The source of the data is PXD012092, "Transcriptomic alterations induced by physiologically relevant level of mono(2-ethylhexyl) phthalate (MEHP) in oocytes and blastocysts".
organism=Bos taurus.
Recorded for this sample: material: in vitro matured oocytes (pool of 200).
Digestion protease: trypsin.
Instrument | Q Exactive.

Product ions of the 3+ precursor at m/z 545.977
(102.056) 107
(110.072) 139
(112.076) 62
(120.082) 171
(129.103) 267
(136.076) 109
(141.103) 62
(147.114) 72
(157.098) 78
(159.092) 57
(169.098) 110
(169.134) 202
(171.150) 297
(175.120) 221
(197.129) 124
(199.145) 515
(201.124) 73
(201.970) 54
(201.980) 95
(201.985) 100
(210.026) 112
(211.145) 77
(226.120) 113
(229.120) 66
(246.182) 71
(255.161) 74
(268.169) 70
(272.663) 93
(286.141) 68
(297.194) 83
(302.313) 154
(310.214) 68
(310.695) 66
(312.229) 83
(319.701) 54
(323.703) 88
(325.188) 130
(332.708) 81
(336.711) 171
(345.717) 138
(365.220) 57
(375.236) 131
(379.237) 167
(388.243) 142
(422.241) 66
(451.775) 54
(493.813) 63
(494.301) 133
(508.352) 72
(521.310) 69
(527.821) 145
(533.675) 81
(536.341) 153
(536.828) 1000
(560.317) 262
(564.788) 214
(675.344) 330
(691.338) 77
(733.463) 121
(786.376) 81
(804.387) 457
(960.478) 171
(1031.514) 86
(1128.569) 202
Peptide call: VVIPVPAGVEDGQTVR, 0.99
Modifications: none
Molecular formula: C72H122N20O23
Monoisotopic mass: 1634.8992 Da
Protein match: DnaJ homolog subfamily A member 3, mitochondrial (DNAJA3, A0AAA9U0R9)
Protein's organism: Bos taurus
Precursor neutral mass: 1634.909 Da
Order not shown by the fragments: P4-V5, G12-Q13, T14-V15
Labelled peaks:
y1+: 175.12
y3+: 375.24
y5+: 560.32
y6+: 675.34
y7+: 804.39
y9+: 960.48
y10+: 1031.51
y11+: 1128.57
y11++: 564.79
b2+: 199.15
b3+: 312.23
b5+: 508.35
b8+: 733.46
y7-H2O+: 786.38
a2+: 171.15
internal PAG: 226.12
internal VPA: 268.17
internal GVE: 286.14
internal VIP: 310.21
internal VPAG: 325.19
internal PVPA: 365.22
internal PVPAG: 422.24
internal PVPAGV: 521.31
E immonium: 102.06